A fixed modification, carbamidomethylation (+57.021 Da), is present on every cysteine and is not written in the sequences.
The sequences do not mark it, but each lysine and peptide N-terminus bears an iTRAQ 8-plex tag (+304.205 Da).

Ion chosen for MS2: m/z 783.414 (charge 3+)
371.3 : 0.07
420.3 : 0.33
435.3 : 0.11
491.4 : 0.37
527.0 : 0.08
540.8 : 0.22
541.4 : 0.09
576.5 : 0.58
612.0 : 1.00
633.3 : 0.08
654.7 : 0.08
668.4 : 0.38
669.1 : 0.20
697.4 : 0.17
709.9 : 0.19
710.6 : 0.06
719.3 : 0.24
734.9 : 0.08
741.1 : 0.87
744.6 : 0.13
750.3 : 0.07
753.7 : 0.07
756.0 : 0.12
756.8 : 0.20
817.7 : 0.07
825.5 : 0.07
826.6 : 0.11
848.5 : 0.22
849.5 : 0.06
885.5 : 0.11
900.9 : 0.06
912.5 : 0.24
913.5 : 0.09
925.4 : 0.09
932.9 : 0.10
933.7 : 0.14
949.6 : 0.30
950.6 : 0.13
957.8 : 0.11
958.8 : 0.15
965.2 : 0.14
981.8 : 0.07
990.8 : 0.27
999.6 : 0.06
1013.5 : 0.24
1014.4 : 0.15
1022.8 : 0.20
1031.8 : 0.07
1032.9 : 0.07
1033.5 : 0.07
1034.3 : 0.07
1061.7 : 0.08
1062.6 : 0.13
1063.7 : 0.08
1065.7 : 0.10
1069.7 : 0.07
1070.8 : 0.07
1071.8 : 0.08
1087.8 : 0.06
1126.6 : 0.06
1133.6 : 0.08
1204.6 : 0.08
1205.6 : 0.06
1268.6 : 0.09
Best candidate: DKEVAALTSQM(+15.99)DM(+15.99)LR
Estimated confidence: almost certain, 99%
Close rivals: -
Matched intensity: 50% | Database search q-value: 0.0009 | From protein: CAP-Gly domain-containing linker protein 2 (Clip2, O55156) | Protein positions: 836-850 | Observed mass: 2347.220 Da
Fragment annotation:
371.3 : 0.07 = unknown
420.3 : 0.33 = b1
435.3 : 0.11 = y3
491.4 : 0.37 = b3^2+
527.0 : 0.08 = unknown
540.8 : 0.22 = b4^2+
541.4 : 0.09 = unknown
576.5 : 0.58 = b5^2+
612.0 : 1.00 = b6^2+
633.3 : 0.08 = unknown
654.7 : 0.08 = unknown
668.4 : 0.38 = b7^2+
669.1 : 0.20 = unknown
697.4 : 0.17 = y5
709.9 : 0.19 = unknown
710.6 : 0.06 = unknown
719.3 : 0.24 = b8^2+
734.9 : 0.08 = unknown
741.1 : 0.87 = unknown
744.6 : 0.13 = unknown
750.3 : 0.07 = unknown
753.7 : 0.07 = b9-H2O^2+
756.0 : 0.12 = unknown
756.8 : 0.20 = unknown
817.7 : 0.07 = b10-H2O^2+
825.5 : 0.07 = y6
826.6 : 0.11 = b10^2+
848.5 : 0.22 = unknown
849.5 : 0.06 = unknown
885.5 : 0.11 = unknown
900.9 : 0.06 = unknown
912.5 : 0.24 = y7
913.5 : 0.09 = y7 iso1
925.4 : 0.09 = unknown
932.9 : 0.10 = unknown
933.7 : 0.14 = unknown
949.6 : 0.30 = unknown
950.6 : 0.13 = unknown
957.8 : 0.11 = b12^2+
958.8 : 0.15 = unknown
965.2 : 0.14 = y14^2+
981.8 : 0.07 = b3
990.8 : 0.27 = unknown
999.6 : 0.06 = unknown
1013.5 : 0.24 = y8
1014.4 : 0.15 = y8 iso1
1022.8 : 0.20 = unknown
1031.8 : 0.07 = unknown
1032.9 : 0.07 = unknown
1033.5 : 0.07 = unknown
1034.3 : 0.07 = unknown
1061.7 : 0.08 = unknown
1062.6 : 0.13 = b4-H2O
1063.7 : 0.08 = unknown
1065.7 : 0.10 = unknown
1069.7 : 0.07 = unknown
1070.8 : 0.07 = unknown
1071.8 : 0.08 = unknown
1087.8 : 0.06 = b14^2+
1126.6 : 0.06 = y9
1133.6 : 0.08 = unknown
1204.6 : 0.08 = unknown
1205.6 : 0.06 = unknown
1268.6 : 0.09 = y11

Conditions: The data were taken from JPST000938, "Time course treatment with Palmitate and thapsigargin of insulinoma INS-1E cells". Sample origin: Rattus rattus. Conditions of this sample: material: INS-1E insulinoma cells; strain: INS-1E. The protein sample was treated with trypsin for digestion. MS/MS on LTQ Orbitrap Velos, fragmentation by CID. The fragment scans are low resolution (about ±0.5 m/z).